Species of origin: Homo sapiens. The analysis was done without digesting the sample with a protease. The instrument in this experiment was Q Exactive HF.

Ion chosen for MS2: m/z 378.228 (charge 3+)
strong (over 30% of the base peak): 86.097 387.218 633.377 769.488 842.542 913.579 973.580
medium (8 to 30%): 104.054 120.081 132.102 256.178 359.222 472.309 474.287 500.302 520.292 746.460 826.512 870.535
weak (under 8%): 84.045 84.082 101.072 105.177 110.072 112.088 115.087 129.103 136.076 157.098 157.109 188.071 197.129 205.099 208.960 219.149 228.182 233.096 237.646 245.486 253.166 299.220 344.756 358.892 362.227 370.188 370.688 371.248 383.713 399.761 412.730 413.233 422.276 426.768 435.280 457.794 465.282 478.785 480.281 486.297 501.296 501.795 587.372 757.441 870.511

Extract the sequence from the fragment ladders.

The precursor is at m/z 378.228, its charge is 3+, and its neutral mass is 1131.662 Da.

y ions: C-terminus first, starting mass water plus a proton (19.018):
y1 132.102: +113.084 = L/I
y 520.292: +388.190 = a gap (residues unknown)
y 633.377: +113.085 = L/I
y 746.460: +113.083 = L/I
Mass difference, last y ion to MH+: 386.21 = a gap (residues unknown)

b ladder, read from the N-terminal end, beginning with a proton (1.007):
b2 256.178: +255.171 = a mass that would fit R + V
b3 387.218: +131.040 = M
b4 500.302: +113.084 = L/I
b6 769.488: +269.186 = a mass that would fit L/I + R
b7 870.535: +101.047 = T
End of the b ladder to MH+ - H2O: 244.12 = a mass that would fit F + P, or L/I + M

Across the two ladders, b 769.488 to the complement of y 520.292: 156.10 = R
Across the two ladders, b 870.535 to the complement of y 132.102: 131.04 = M

Reading, N- to C-terminus: [gap 255.171]MLLRTML (unresolved stretches are given as masses). Leu and Ile weigh the same, so both are written L.

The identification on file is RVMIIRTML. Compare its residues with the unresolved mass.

The gap of 255.171 is RV, calculated 255.170.
The peptide's calculated mass is 1131.662 Da.

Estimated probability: 0.99
Peak annotations: 86.10 Imm-L/I; 387.22 b3; 633.38 y5; 769.49 b6; 842.54 a7; 132.10 y1; 870.54 b7; 520.29 y4; 256.18 b2; 500.30 b4; 104.05 Imm-M; 359.22 a3; 746.46 y6; 472.31 a4; 228.18 a2; 205.10 internal TM-CO; 501.30 b8++; 370.19 b3-NH3; 233.10 internal TM; 426.77 b7-H2O++; 112.09 Imm-R-NH3